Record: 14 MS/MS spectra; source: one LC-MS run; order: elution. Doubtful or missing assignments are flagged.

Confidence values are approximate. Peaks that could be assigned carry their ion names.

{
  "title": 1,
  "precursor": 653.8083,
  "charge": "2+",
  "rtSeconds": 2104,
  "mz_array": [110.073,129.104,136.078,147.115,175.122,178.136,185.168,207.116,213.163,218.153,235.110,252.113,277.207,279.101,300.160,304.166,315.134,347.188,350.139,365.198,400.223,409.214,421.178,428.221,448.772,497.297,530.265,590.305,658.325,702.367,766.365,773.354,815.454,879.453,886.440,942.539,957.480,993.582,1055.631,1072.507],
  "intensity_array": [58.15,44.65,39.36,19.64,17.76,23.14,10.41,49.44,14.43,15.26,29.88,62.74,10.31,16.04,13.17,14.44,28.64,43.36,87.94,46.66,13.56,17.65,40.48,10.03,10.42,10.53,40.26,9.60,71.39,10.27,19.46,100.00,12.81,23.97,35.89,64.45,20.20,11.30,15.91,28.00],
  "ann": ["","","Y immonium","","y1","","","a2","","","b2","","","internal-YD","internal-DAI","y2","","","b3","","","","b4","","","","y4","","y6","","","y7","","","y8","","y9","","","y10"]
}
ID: AYDAIDGAPEER
Probability correct: 0.99
Elemental formula: C55H83N15O22
Calculated mass: 1305.5837 Da
Matched intensity: 50%
Source protein: Elongation factor Tu (tuf, A0A1D2KGU1)
Position in protein: 46-57
Protein's organism: Brochothrix thermosphacta
Observed mass: 1305.602 Da

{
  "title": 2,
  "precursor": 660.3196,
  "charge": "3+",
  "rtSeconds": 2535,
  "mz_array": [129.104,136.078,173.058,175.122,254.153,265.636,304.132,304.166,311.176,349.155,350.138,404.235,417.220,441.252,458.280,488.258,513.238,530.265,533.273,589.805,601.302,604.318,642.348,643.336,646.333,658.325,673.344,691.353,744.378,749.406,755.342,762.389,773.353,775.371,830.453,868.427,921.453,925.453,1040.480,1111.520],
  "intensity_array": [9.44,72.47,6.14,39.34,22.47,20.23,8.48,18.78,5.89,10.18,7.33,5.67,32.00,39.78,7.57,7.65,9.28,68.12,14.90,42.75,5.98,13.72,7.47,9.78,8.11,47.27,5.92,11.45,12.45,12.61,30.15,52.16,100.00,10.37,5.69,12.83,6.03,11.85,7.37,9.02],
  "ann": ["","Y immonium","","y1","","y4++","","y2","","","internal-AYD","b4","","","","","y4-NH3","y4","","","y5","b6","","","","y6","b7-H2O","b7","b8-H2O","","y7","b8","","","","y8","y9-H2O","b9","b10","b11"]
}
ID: KGFAEASAYDAID(-h2o)GAPEER
Probability correct: 0.70
Observed mass: 1977.937 Da

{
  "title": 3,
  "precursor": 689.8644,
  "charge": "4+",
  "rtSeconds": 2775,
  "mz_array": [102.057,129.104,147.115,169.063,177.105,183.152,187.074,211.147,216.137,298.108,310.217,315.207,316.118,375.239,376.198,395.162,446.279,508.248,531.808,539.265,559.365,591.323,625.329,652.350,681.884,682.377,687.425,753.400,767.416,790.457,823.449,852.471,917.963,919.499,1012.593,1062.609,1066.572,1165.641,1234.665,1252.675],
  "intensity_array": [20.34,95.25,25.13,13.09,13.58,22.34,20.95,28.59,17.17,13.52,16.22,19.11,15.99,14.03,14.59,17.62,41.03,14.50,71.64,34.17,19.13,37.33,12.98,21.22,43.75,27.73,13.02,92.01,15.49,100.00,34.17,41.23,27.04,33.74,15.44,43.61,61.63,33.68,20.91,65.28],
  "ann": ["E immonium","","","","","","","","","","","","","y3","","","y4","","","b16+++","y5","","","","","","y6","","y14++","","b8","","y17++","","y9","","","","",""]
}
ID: VLTHDSVAVGEDGPTHEPVEQLASLR
Probability correct: 0.90
Elemental formula: C118H190N34O42
Calculated mass: 2755.3777 Da
Matched intensity: 18%
Source protein: Transketolase (tkt, A0A1D2K664)
Position in protein: 457-482
Protein's organism: Brochothrix thermosphacta
Observed mass: 2755.428 Da

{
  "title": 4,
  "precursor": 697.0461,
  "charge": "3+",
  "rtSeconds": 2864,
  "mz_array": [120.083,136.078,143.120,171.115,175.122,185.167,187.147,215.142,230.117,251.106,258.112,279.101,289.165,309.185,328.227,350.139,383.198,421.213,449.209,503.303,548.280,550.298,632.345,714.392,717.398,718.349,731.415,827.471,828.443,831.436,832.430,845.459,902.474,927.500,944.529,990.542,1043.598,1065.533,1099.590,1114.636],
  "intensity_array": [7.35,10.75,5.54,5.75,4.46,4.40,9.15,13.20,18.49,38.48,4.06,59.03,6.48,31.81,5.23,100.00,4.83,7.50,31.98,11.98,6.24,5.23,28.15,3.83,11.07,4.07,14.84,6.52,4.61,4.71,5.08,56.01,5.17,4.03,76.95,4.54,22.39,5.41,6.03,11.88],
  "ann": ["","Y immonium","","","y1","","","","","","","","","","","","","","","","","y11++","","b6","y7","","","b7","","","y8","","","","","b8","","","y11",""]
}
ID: K(cam)LTEQGIYPAVDPLASSSR
Probability correct: 0.20
Other possibilities: (cam)-KLTEQGIYPAVDPLASSSR (prob. 0.10); KLTE(cam)QGIYPAVDPLASSSR (prob. 0.05)
Observed mass: 2088.116 Da

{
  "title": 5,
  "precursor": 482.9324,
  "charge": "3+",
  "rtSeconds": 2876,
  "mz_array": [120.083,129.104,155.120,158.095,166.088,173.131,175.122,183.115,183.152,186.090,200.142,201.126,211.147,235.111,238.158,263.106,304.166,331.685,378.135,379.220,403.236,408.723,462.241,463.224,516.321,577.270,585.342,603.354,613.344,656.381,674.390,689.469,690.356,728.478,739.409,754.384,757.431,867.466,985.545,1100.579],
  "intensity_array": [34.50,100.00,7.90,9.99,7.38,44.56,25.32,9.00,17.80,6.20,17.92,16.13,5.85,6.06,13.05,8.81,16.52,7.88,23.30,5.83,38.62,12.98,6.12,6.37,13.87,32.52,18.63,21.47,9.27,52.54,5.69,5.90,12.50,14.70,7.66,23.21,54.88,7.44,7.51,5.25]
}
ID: no peptide assigned
Observed mass: 1445.775 Da

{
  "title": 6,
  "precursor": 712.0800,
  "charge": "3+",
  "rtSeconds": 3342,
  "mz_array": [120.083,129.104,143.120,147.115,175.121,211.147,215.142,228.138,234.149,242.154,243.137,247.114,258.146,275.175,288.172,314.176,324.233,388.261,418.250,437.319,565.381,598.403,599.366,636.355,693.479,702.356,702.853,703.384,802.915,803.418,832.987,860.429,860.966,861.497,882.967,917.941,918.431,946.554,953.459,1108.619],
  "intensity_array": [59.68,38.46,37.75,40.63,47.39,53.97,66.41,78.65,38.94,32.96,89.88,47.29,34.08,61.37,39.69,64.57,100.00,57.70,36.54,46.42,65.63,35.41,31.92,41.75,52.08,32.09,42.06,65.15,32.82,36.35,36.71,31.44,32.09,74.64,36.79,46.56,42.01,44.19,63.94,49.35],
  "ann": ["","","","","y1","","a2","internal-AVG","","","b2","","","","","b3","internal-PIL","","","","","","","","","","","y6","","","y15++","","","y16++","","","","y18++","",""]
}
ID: LEAVGPILQGLN(deam)KPVNDLSR
Probability correct: 0.55
Other possibilities: LEAVGPILQ(deam)GLNKPVNDLSR (prob. 0.10); LEAVGPILQGLNKPVN(deam)DLSR (prob. 0.10)
Observed mass: 2133.218 Da

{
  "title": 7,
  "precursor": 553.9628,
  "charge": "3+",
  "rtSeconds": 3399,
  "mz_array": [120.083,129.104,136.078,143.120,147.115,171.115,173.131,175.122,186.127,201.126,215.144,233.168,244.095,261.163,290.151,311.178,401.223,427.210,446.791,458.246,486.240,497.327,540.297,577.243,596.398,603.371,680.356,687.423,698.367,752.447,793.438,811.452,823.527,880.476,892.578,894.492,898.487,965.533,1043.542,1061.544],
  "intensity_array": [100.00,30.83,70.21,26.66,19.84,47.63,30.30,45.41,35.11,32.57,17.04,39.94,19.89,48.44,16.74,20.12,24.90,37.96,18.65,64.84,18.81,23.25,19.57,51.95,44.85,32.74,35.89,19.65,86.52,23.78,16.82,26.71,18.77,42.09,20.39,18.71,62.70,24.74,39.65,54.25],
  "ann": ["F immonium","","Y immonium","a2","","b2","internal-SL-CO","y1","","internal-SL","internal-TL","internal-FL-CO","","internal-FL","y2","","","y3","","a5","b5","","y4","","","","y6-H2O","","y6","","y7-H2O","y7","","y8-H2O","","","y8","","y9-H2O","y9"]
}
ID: IGAD(-h2o)FLYSLGTLHDR
Probability correct: 0.45
Other possibilities: IGADFLYS(-h2o)LGTLHDR (prob. 0.30); IGADFLYSLGT(-h2o)LHDR (prob. 0.10)
Source protein: Elongation factor G (fusA, A0A1D2JVD7)
Position in protein: 140-154
Protein's organism: Brochothrix thermosphacta
Observed mass: 1658.867 Da

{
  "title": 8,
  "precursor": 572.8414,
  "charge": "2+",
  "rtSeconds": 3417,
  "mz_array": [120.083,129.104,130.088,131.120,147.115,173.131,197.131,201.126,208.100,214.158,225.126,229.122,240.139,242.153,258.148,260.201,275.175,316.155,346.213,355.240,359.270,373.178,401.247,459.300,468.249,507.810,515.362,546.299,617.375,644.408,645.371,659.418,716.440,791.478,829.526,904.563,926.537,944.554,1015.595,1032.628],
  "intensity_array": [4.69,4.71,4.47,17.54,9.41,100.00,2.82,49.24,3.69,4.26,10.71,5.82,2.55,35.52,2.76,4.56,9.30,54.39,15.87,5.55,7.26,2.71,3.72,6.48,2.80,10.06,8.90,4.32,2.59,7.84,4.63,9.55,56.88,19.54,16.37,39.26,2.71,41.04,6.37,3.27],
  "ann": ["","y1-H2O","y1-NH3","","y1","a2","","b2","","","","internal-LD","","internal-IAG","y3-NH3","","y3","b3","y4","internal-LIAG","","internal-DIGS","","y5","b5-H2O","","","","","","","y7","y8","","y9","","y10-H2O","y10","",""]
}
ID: SLDIGSLIAGAK
Probability correct: 0.99
Elemental formula: C50H89N13O17
Calculated mass: 1143.6499 Da
Matched intensity: 72%
Source protein: Chaperone protein ClpB (clpB, A0A2X0QM83)
Position in protein: 238-249
Protein's organism: Brochothrix thermosphacta
Observed mass: 1143.668 Da

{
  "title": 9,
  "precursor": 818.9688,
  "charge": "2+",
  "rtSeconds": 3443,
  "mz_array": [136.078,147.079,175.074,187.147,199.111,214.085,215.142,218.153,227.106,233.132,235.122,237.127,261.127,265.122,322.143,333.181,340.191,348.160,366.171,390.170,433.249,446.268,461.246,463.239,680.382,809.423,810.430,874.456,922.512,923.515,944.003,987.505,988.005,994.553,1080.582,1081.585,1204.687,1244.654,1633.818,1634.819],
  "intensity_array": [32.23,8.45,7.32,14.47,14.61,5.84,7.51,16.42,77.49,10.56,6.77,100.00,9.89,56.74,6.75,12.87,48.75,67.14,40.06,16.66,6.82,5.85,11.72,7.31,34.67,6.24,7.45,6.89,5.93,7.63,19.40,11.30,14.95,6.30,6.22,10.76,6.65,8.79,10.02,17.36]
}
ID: no confident match
Observed mass: 1635.923 Da

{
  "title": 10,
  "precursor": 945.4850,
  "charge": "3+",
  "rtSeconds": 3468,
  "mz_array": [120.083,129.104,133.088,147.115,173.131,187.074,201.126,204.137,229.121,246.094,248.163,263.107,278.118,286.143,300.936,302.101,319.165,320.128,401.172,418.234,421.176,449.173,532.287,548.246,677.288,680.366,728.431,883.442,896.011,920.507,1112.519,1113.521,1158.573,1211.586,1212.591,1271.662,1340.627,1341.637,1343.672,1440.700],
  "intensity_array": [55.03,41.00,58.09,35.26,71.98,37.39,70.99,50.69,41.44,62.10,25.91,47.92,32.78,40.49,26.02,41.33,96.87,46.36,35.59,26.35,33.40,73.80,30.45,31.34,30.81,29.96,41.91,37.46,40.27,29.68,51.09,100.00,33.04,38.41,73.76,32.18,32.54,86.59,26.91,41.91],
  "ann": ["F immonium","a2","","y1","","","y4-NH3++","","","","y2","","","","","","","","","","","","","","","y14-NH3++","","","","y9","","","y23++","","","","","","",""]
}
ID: GVTEMSFSTM(ox)VLTGINAASPHGNPGLTK picked at isotope +1
Probability correct: 0.20
Other possibilities: GVTEM(ox)SFSTMVLTGINAASPHGNPGLTK picked at isotope +1 (prob. 0.15)
Observed mass: 2833.433 Da (M+1 peak)

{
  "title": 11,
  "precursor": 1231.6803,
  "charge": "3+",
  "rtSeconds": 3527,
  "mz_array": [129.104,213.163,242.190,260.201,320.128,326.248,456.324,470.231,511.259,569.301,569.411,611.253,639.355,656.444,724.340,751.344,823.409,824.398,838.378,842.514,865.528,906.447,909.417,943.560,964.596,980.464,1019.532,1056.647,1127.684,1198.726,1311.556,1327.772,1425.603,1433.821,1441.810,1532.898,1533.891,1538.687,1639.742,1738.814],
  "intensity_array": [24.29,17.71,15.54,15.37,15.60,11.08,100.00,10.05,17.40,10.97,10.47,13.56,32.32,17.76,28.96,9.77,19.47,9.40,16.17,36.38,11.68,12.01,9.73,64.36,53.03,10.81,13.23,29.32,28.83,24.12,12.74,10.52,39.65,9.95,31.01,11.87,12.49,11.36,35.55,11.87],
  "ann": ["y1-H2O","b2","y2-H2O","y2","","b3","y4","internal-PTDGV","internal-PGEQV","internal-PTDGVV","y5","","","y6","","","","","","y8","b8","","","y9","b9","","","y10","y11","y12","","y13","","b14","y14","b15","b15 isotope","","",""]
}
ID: VLIKPGEQVPTDGVVSEGETTINEAAITGESLPVLK picked at isotope +2
Probability correct: 0.98
Elemental formula: C162H272N40O57
Calculated mass: 3689.9615 Da
Matched intensity: 66%
Observed mass: 3692.019 Da (M+2 peak)

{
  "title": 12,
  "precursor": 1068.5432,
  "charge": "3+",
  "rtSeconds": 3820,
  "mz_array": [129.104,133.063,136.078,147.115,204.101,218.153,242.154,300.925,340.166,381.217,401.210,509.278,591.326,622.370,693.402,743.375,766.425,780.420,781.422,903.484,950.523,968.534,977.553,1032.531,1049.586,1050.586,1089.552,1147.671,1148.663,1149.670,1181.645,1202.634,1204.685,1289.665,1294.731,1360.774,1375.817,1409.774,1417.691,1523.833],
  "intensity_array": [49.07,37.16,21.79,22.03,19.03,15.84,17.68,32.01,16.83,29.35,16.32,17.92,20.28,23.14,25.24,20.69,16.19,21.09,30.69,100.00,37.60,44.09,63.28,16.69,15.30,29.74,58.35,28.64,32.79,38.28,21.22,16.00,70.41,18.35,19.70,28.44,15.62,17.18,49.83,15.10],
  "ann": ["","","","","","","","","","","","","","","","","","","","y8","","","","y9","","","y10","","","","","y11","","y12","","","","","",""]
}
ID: DLSTGSEVEVGEAVGIVAAQ(deam)SIGEPGTQLTMR picked at isotope +1
Probability correct: 0.30
Other possibilities: DLSTGSEVEVGEAVGIVAAQSIGEPGTQLTMR picked at isotope +2 (prob. 0.25)
Observed mass: 3202.608 Da (M+1 peak)

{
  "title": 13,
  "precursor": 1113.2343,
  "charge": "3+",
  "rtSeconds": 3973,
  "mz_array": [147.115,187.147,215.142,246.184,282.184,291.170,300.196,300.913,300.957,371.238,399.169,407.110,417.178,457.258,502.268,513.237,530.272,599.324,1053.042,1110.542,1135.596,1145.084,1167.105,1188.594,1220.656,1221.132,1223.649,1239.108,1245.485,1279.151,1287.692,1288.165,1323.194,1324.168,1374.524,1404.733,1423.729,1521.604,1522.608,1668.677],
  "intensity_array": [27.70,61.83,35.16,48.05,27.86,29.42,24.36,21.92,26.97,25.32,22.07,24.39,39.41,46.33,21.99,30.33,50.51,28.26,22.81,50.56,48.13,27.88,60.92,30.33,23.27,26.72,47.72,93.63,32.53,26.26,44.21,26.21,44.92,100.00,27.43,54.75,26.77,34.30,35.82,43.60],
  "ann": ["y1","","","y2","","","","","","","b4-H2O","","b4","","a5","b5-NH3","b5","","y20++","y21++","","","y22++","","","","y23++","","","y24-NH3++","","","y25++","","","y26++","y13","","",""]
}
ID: SNTNIYAQLIDDVN(-nh3)GVTLASASNIEKDFDVK
Probability correct: 0.35
Observed mass: 3336.681 Da

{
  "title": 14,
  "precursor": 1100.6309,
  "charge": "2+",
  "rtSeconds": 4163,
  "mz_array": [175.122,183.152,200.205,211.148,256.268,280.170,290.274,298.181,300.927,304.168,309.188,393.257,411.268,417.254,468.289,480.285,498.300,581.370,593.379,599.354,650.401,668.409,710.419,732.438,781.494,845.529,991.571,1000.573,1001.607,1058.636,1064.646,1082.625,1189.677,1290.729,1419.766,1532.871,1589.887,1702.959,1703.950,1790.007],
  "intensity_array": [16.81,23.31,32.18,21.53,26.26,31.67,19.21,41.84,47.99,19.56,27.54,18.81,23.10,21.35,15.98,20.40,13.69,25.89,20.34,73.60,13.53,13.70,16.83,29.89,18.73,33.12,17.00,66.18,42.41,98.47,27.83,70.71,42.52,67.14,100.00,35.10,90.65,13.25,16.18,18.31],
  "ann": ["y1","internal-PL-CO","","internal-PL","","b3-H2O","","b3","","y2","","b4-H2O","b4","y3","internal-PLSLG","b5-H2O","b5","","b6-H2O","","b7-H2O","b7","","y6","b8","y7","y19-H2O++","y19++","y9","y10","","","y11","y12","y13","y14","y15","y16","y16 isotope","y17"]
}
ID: VTPLSLGIETMGGVLTTLIER
Probability correct: 0.99
Elemental formula: C97H170N24O31S
Calculated mass: 2199.2185 Da
Matched intensity: 73%
Source protein: Chaperone protein DnaK (dnaK, A0A1D2KP24)
Position in protein: 364-384
Protein's organism: Brochothrix thermosphacta
Observed mass: 2199.247 Da

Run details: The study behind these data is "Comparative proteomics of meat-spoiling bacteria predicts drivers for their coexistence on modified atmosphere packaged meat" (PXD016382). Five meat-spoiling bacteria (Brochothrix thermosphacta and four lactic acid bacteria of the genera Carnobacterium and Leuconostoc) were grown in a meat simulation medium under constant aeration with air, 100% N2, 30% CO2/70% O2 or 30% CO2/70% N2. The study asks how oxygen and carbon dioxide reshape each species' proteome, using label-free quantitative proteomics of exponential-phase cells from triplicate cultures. Sample conditions: material: bacterial cells; medium: meat simulation medium; time: exponential growth phase. Proteins were subjected to digestion with trypsin. Spectra were acquired by HCD fragmentation; the instrument was Q Exactive HF-X.